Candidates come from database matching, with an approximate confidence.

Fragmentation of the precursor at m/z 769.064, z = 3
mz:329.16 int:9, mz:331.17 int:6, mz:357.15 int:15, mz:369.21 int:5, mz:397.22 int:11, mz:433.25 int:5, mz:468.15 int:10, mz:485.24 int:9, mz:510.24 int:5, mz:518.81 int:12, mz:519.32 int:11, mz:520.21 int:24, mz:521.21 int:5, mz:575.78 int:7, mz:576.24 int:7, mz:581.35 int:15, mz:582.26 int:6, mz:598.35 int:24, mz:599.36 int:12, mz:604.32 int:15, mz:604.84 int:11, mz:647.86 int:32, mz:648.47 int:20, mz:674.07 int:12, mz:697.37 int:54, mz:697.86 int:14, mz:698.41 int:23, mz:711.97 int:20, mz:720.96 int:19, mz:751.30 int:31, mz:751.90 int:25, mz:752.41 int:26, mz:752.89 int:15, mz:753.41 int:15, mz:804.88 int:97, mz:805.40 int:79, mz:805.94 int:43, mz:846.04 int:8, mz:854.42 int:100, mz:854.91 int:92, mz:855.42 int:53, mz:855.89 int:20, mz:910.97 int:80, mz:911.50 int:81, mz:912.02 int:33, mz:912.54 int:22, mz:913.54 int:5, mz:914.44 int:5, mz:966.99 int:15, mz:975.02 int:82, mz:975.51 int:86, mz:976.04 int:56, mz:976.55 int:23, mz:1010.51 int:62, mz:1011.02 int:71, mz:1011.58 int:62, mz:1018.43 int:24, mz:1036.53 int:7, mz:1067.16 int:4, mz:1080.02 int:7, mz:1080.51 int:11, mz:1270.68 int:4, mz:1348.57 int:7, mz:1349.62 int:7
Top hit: N[+0.9840]GLAQLVSQVSGNPQDHIDALK
Conf.: 95%
Competing matches: -
Molecular formula: C98H161N29O35; Theoretical neutral mass: 2304.1710 Da; Matched intensity: 38%; Protein match: General transcription and DNA repair factor IIH subunit SSL1 (SSL1, Q04673); Location: 176-197; Protein's organism: Saccharomyces cerevisiae; Stretches of unproven order: N1-G2, S8-Q9, P14-D19, A20-L21
Fragment assignments: a4 (329.16), y3 (331.17), b4 (357.15), b5-NH3 (468.15), b5 (485.24), y9++ (518.81), y10++ (575.78), b6-NH3 (581.35), b6-NH3 M+1 (582.26), b6 (598.35), b6 M+1 (599.36), y11++ (604.32), y12++ (647.86), y19+++ (674.07), y13++ (697.86), y20+++ (711.97), y15++ (804.88), y16++ (854.42), y17++ (910.97), y18++ (975.02), y19++ (1011.02), y9 (1036.53), y20++ (1067.16), b21++ (1080.02), b14-H2O (1348.57), b14-NH3 (1349.62)

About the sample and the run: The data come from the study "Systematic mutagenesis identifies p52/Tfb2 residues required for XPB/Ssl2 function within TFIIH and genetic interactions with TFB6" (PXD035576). Sample source (organism): Saccharomyces cerevisiae. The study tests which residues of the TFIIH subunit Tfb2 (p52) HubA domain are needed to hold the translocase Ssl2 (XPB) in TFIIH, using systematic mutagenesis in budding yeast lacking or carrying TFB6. Sample details: material: Rad3-protein A immunoprecipitate (TFIIH) from whole-cell extract; medium: CSM minus leucine; extract: IgG pull-down, TEV elution, trypsin digest. Protein cleavage by trypsin. Data acquired on Orbitrap Eclipse. Expect fragment mass errors of up to 0.5 m/z.